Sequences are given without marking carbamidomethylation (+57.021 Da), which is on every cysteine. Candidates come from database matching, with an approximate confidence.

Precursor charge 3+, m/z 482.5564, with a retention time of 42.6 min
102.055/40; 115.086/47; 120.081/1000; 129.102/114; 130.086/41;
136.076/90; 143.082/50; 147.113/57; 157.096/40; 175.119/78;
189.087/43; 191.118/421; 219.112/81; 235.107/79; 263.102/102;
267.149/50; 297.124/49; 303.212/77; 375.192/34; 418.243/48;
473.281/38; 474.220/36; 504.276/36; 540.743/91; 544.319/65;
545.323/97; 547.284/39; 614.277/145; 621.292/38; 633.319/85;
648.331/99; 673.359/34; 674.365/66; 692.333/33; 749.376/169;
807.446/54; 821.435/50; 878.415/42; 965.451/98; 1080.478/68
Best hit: AFFDSETTEDRK - near certain, 99%
Calculated monoisotopic mass: 1444.6470 Da
Error: +0.2 ppm
Matched intensity: 73%
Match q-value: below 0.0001
Protein match: Low-temperature-induced 65 kDa protein (AXG93_1921s1000, A0A176WLX3)
Protein positions: 175-186
Fragment ions:
102.055  immonium E
120.081  immonium F
129.102  y1-18
130.086  y1-17
147.113  y1
191.118  a2
219.112  b2
235.107  int. FD-28
263.102  int. FD
303.212  y2
375.192  y6(2+)
418.243  y3
474.220  y8-18(2+)
540.743  y9(2+)
547.284  y4
614.277  y10(2+)
648.331  y5
749.376  y6
878.415  y7
965.451  y8
1080.478  y9

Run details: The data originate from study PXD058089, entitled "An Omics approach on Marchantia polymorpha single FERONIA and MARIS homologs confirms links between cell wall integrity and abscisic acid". Derived from Marchantia polymorpha. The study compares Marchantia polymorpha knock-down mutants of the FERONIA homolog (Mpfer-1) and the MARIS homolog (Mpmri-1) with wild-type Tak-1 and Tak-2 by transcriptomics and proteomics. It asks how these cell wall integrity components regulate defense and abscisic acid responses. Conditions of this sample: run type: fraction series; material: thallus with rhizoids; pooled conditions: Tak-1, Tak-2, Mpfer-1, Mpmri-1; extract: strong cation exchange fractionation; fraction: SCX fraction 8. Proteolytic enzyme: trypsin. Setup: Q Exactive Plus, HCD.